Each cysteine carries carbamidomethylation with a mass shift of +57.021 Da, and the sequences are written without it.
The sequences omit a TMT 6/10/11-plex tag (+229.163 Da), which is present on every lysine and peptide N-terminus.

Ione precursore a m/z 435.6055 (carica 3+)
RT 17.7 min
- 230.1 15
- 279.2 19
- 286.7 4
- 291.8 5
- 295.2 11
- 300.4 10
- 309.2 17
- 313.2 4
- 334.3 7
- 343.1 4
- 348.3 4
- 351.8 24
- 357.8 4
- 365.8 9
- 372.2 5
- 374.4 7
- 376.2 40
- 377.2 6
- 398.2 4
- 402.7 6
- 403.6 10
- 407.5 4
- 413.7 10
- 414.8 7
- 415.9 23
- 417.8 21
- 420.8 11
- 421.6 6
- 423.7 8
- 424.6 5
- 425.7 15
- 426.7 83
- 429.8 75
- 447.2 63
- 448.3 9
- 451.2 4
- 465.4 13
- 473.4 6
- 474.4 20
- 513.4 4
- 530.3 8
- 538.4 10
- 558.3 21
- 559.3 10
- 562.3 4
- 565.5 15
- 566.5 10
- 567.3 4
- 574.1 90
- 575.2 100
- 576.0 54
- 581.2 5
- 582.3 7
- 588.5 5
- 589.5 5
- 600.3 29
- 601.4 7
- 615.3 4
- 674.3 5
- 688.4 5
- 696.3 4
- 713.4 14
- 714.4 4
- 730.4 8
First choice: RSGSIQAK 0.99
Mods: only the fixed ones
Chemical formula: C50[13C]8H103N15[15N]2O16
Calculated mass: 1303.7978 Da
Precursor error: -2.4 ppm
Explained intensity: 31%
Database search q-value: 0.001
Source protein: Nexilin (Nexn, Q7TPW1)
Position in protein: 370-377
Protein's organism: Mus musculus
Measured neutral mass: 1303.795 Da
Order taken from the database: R1-G3
Fragment annotation:
309.2 → b4++
365.8 → b5++
376.2 → y1+
377.2 → y1+ isotope
420.8 → b6-H2O++
447.2 → y2+
448.3 → y2+ isotope
465.4 → b7++
530.3 → b3+
558.3 → y3-NH3+
559.3 → y3-NH3+ isotope
575.2 → y3+
688.4 → y4+
730.4 → b5+

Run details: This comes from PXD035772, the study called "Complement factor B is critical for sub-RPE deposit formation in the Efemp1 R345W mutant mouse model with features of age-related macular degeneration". Organism(s): Mus musculus. The protease here was trypsin. Note that the data were acquired on Orbitrap Fusion Lumos with CID fragmentation. Fragment tolerance: 0.5 m/z.